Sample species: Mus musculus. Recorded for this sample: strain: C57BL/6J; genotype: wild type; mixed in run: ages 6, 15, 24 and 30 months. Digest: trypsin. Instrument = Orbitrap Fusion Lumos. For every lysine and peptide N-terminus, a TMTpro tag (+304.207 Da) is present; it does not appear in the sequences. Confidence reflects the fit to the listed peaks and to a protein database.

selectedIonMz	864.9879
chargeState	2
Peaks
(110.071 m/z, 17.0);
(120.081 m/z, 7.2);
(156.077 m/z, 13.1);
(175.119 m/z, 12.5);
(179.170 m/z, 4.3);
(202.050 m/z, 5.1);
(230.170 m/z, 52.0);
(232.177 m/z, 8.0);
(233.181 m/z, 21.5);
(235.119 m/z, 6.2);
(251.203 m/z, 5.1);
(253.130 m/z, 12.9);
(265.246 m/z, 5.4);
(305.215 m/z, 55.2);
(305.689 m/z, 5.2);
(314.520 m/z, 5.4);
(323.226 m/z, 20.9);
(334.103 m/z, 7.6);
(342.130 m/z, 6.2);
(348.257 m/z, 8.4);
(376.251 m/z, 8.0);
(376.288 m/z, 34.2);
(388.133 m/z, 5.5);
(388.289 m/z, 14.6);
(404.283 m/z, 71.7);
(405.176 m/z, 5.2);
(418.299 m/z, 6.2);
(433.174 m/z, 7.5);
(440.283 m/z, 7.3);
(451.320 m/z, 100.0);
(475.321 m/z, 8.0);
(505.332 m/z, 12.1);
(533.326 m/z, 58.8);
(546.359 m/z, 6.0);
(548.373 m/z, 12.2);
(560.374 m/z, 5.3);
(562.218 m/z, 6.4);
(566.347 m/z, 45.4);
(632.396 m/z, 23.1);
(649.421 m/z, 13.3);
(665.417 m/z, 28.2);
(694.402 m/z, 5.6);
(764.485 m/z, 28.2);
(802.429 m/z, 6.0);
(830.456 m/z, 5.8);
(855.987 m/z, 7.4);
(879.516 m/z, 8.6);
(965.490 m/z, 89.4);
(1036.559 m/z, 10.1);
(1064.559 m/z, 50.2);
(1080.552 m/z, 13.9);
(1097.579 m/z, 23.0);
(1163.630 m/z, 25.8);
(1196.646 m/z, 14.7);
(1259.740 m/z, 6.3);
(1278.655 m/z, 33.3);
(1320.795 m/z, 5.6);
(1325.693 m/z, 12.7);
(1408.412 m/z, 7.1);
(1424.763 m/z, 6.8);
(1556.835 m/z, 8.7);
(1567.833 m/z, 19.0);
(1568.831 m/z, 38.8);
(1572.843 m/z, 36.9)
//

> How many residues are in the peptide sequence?
It has 9 residues.

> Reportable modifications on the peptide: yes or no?
Yes. On the peptide: dioxidation on W4.

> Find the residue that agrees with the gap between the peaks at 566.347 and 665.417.
The separation is 99.070, consistent with valine (V) at residue mass 99.068.

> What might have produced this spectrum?
VEVW[Dioxidation]DVVDK [0.90]

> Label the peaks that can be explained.
451.320 = y1, 566.347 = y2, 665.417 = y3, 764.485 = y4, 879.516 = y5, 1097.579 = y6, 1196.646 = y7, 1325.693 = y8, 404.283 = b1, 533.326 = b2, 632.396 = b3, 965.490 = b5, 1064.559 = b6, 1163.630 = b7, 1278.655 = b8, 1080.552 = y6-NH3, 376.288 = a1, 505.332 = a2, 1036.559 = a6, 855.987 = prec-H2O++, 334.103 = int W[Dioxidation]D, 433.174 = int VW[Dioxidation]D, 562.218 = int EVW[Dioxidation]D, 305.215 = tag ion

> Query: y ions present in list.
y1, y2, y3, y4, y5, y6, y7 and y8.

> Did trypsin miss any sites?
The peptide contains none.